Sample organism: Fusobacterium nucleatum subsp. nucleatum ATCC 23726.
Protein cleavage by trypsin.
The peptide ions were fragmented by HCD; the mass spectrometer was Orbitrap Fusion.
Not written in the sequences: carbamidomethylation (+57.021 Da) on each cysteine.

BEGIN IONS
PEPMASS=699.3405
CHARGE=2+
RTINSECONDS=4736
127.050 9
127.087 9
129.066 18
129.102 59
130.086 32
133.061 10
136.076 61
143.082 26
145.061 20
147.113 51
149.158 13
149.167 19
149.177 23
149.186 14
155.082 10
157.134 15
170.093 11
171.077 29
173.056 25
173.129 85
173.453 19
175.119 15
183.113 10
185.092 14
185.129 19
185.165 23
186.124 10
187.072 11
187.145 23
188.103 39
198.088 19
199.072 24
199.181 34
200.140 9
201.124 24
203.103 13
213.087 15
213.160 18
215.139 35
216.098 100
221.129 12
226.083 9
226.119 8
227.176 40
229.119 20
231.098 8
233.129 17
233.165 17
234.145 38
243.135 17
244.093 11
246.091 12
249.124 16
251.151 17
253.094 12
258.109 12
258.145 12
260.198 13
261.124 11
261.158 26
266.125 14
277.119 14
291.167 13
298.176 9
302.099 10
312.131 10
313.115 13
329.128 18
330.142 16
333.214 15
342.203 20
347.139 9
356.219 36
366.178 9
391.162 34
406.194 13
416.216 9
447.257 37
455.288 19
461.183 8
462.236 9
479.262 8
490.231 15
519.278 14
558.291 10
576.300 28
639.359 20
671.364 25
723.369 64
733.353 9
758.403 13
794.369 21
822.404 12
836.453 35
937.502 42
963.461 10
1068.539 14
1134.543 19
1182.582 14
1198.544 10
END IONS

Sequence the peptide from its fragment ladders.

The precursor ion at m/z 699.3405 carries charge 2+, so its neutral mass is 1396.666 Da.

Beginning at water plus a proton (19.018), read the y ions from the C-terminus:
y1 147.113: +128.095 = K
y2 234.145: +87.032 = S
y3 333.214: +99.069 = V
y4 447.257: +114.043 = N
y5 576.300: +129.043 = E
y6 723.369: +147.069 = F
y7 836.453: +113.084 = L/I
y8 937.502: +101.049 = T
y9 1068.539: +131.037 = M
y10 1182.582: +114.043 = N
Gap from the last y ion to MH+: 215.09 = a gap that fits N + T, or Q + S (order open)

Beginning at a proton (1.007), read the b ions from the N-terminus:
b2 216.098: +215.091 = a gap that fits N + T, or Q + S (order open)
b3 330.142: +114.044 = N
b4 461.183: +131.041 = M

That gives <gap 215.091>NMTLFENVSK; these steps do not settle the rest. Leu and Ile weigh the same, so both are written L.

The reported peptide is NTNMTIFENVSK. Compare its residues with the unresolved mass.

NT weighs 215.091, for the gap of 215.091.
Whole peptide: calculated 1396.666 Da, measured 1396.666.

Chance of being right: 0.99
Peak identities: 129.102 is y1-H2O, 130.086 is y1-NH3, 147.113 is y1, 188.103 is a2, 198.088 is b2-H2O, 199.072 is b2-NH3, 216.098 is b2, 234.145 is y2, 312.131 is b3-H2O, 313.115 is b3-NH3, 329.128 is int(TNM-H2O), 330.142 is b3, 333.214 is y3, 347.139 is int(TNM), 391.162 is int(FEN), 447.257 is y4, 461.183 is b4, 490.231 is int(FENV), 558.291 is y5-H2O, 576.300 is y5, 723.369 is y6, 836.453 is y7, 937.502 is y8, 1068.539 is y9, 1182.582 is y10